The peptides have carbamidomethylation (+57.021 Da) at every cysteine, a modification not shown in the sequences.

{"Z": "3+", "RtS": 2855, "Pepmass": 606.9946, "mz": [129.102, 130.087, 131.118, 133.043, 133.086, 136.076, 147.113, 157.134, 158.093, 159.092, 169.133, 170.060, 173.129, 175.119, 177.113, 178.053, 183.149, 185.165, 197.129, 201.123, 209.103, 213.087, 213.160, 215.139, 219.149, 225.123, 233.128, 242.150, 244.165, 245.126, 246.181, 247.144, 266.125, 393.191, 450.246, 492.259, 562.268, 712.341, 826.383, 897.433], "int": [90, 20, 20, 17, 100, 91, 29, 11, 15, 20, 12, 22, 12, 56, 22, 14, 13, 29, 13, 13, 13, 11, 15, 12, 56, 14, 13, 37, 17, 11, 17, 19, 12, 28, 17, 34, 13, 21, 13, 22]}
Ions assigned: 175.119 = y1, 393.191 = y3, 492.259 = y4, 712.341 = y6, 826.383 = y7, 897.433 = y8, 247.144 = b2, 158.093 = y1-NH3, 245.126 = y2-NH3, 219.149 = a2, 242.150 = int. LGA, 266.125 = int. GAH, 136.076 = imm. Y
Top candidate: VFLGAHALLANGYVMSR
Confidence in the match: fairly confident
Alternatives: none found
Modifications: none
Chemical formula: C83H131N23O21S
Precursor mass error: +0.5 ppm
Share of listed intensity explained: 41%
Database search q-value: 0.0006
Residues the ladder does not order: V1-F2, L3-L9, G12-Y13, M15-S16

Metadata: Biological source: Xenopus laevis. Experimental condition: material: oocyte lysate, cross-linked, size-exclusion void-volume fractions; time: stage II oocyte. Digestion: trypsin. Which instrument? Q Exactive.